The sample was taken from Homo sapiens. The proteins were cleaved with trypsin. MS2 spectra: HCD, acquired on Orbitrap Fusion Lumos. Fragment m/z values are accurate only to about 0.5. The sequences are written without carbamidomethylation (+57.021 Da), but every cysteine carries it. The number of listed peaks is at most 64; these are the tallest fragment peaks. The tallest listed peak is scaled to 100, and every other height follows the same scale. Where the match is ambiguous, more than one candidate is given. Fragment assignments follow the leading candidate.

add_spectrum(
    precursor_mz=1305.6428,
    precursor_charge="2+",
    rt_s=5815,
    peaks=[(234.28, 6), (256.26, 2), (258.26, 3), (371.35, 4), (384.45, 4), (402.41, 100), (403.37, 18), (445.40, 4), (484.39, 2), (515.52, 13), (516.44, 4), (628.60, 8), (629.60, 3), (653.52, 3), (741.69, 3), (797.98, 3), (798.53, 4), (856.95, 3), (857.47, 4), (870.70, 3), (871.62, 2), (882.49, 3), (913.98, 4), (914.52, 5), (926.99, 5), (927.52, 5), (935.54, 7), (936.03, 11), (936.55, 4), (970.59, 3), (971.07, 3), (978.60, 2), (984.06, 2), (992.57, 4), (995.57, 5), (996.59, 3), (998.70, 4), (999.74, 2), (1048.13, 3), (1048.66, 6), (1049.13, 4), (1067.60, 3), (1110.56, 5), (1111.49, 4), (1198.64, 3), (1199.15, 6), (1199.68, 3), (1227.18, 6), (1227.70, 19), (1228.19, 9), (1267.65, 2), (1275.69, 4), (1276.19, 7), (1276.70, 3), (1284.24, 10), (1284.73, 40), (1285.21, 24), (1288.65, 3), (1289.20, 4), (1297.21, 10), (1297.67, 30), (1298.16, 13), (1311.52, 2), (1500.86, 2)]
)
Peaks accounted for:
mz,ion
234.28,y_2
402.41,y_4
515.52,y_5
628.60,y_6
741.69,y_7
870.70,y_8
998.70,y_9
1048.13,y_19^2
653.52,b_6
882.49,b_8
995.57,b_9
1110.56,b_10
1311.52,b_12
384.45,y_4-H2O
978.60,b_9-NH3
403.37,y_4 M+1
629.60,y_6 M+1
996.59,b_9 M+1
999.74,y_9 M+1
1111.49,b_10 M+1
Best candidate: [Carbamyl]-NGPGFHNDIDSNSTIQEILIPASK (fairly high)
Modified residues: carbamylation on the N-terminus; Calculated monoisotopic mass: 2609.2722 Da; Mass error: -0.4 ppm; Intensity explained: 39%; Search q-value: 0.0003; Protein: Far upstream element-binding protein 3 (FUBP3, Q96I24); Location: 150-173; Taxon: Homo sapiens